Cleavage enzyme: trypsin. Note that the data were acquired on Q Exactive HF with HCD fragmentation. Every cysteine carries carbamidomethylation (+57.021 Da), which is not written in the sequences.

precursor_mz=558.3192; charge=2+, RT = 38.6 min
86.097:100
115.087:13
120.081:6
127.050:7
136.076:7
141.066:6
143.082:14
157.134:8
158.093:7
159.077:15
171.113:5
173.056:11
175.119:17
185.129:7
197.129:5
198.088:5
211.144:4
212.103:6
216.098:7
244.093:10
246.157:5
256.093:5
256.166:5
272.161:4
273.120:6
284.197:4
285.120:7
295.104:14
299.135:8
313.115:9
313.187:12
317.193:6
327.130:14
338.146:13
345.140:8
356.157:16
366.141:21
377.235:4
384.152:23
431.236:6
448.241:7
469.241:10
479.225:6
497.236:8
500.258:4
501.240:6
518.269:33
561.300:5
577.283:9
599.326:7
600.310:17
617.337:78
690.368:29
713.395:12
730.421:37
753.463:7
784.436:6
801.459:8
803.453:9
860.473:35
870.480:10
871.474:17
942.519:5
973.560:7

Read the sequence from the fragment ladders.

The precursor sits at m/z 558.3192 with charge 2+, so the neutral mass is 1114.624 Da.

y series, reading in from the C-terminus, initial value water plus a proton (19.018):
y ion 448.241: +429.223 = a gap (residues unknown)
y ion 577.283: +129.042 = E
y ion 690.368: +113.085 = L/I
y ion 803.453: +113.085 = L/I
y ion 860.473: +57.020 = G
y ion 973.560: +113.087 = L/I
What remains between the final y ion and the whole peptide (MH+)? 142.07 = tentatively A + A

b series, N-terminal residue first, counted from a proton (1.007):
b2 143.082: +142.075 = tentatively A + A
b3 256.166: +113.084 = L/I
b4 313.187: +57.021 = G

Sequence with mass gaps: <gap 142.075>LGLLE<gap 429.223>. Leu and Ile weigh the same, so both are written L.

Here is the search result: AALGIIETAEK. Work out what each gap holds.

The gap of 142.075 is AA, calculated 142.074.
The gap of 429.223 is TAEK, calculated 429.222.
Whole peptide: calculated 1114.623 Da, measured 1114.624.

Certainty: confident
Fragment annotation:
86.097: immonium L/I
115.087: a2
143.082: b2
256.166: b3
284.197: int. LGI
313.187: b4
448.241: y4
577.283: y5
690.368: y6
803.453: y7
860.473: y8
973.560: y9